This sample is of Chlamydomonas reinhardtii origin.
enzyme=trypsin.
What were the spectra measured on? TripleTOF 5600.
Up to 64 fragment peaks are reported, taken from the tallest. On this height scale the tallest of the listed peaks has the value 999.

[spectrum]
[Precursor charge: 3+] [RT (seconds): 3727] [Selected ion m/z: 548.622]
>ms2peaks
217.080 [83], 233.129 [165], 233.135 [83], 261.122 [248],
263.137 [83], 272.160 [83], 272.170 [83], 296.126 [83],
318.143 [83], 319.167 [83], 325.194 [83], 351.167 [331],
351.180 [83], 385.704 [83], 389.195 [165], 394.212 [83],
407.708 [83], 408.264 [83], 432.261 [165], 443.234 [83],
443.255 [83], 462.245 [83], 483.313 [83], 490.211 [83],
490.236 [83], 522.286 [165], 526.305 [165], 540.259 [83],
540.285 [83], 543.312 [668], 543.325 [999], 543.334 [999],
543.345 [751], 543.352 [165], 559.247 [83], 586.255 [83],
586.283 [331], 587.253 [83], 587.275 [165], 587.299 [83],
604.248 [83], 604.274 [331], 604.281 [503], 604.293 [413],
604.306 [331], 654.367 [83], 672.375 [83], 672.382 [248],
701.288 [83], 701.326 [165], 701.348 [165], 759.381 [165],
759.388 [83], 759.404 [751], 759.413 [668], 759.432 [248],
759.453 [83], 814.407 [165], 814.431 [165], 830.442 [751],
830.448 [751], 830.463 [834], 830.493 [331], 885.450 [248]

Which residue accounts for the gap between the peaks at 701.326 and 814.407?
The gap is 113.081, which matches leucine or isoleucine (L/I), residue mass 113.084.

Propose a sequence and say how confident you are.
M[+15.9949]IGATNPLASEPGTIR
Probability correct: 99%

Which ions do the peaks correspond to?
233.129 [a2+] | 261.122 [b2+] | 272.160 [internal LAS] | 272.170 [y5++] | 318.143 [b3+] | 490.236 [b5+] | 526.305 [y5-NH3+] | 543.325 [y5+] | 586.255 [b6-H2O+] | 587.253 [b6-NH3+] | 604.274 [b6+] | 654.367 [y6-H2O+] | 672.375 [y6+] | 701.326 [b7+] | 759.404 [y7+] | 814.407 [b8+] | 830.442 [y8+] | 885.450 [b9+]

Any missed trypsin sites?
No.

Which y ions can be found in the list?
y5, y6, y7 and y8.